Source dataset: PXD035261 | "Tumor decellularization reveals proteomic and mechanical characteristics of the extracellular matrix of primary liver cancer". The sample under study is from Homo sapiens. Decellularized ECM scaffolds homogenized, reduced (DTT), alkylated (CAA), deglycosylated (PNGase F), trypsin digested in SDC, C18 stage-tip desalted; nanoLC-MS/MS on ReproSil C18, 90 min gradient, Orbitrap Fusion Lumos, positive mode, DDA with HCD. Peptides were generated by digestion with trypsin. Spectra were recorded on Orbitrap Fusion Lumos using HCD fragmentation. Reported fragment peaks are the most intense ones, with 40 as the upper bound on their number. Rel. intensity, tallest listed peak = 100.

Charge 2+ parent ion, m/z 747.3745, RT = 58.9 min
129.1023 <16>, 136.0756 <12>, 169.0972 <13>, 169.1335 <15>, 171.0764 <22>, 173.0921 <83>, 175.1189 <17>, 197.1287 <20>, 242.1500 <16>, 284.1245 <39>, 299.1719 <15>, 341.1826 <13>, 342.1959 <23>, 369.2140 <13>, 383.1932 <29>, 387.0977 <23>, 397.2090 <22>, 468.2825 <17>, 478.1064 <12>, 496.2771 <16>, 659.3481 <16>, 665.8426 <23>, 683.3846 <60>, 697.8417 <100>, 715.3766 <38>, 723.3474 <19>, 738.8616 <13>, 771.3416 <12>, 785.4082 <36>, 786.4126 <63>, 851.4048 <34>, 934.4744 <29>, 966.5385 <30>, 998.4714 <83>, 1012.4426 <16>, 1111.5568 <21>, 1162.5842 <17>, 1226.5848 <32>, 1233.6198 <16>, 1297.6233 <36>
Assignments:
- 697.8417: y(12)++
- 998.4714: y(8)+
- 284.1245: internal PAD
- 715.3766: precursor-CH4SO++
- 1297.6233: y(11)+
- 851.4048: y(7)+
- 1226.5848: y(10)+
- 934.4744: y(8)-CH4SO+
- 383.1932: b(4)+
- 665.8426: y(12)-CH4SO++
- 397.2090: internal PADI
- 1111.5568: y(9)+
- 197.1287: b(2)+
- 723.3474: y(6)+
- 175.1189: y(1)+
- 1162.5842: y(10)-CH4SO+
- 468.2825: a(5)+
- 1233.6198: y(11)-CH4SO+
- 659.3481: y(6)-CH4SO+
- 496.2771: b(5)+
- 169.1335: a(2)+
- 738.8616: precursor-NH3++
Sequence: VPADIFQM[+15.9949]QATTR - 0.99
Mods: oxidation on M8 | Elemental formula: C64H104N18O21S | Mass error: +0.0 ppm | Explained intensity: 58% | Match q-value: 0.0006 | Species: Homo sapiens | Precursor neutral mass: 1492.734 Da | Cleavage: one end was not made by the enzyme